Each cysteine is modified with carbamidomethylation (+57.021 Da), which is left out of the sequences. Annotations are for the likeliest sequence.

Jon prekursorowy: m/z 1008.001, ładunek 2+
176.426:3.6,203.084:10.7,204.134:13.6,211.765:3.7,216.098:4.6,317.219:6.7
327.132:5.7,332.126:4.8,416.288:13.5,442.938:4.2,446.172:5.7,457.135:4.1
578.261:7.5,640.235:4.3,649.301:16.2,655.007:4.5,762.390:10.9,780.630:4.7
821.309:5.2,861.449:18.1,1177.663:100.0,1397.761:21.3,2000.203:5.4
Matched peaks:
* 203.084 = b2+
* 204.134 = y2+
* 216.098 = internal NT
* 317.219 = y3+
* 332.126 = b3+
* 416.288 = y4+
* 446.172 = b4+
* 578.261 = internal PFGFE
* 649.301 = internal PFGFEA
* 821.309 = b8-NH3+
* 1177.663 = y11+
* 1397.761 = y13+
Peptide: MAENTAGYPFGFEAIVLGK
Estimated probability: 90%
Molecular formula: C93H139N21O27S
Monoisotopic mass: 2013.9870 Da
From protein: Uncharacterized protein (NVIE_000750, A0A060HF62)
Position in protein: 85-103
Order not fixed by the main ion series: M1-A2, T5-A6, G7-Y8, P9-I15, G18-K19

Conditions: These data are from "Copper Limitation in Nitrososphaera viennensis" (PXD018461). This one is from Nitrososphaera viennensis EN76. Digestion of the proteins employed trypsin. MS instrument: Q Exactive Plus. Processing: isotope clusters collapsed and converted to charge 1; other peaks left as measured.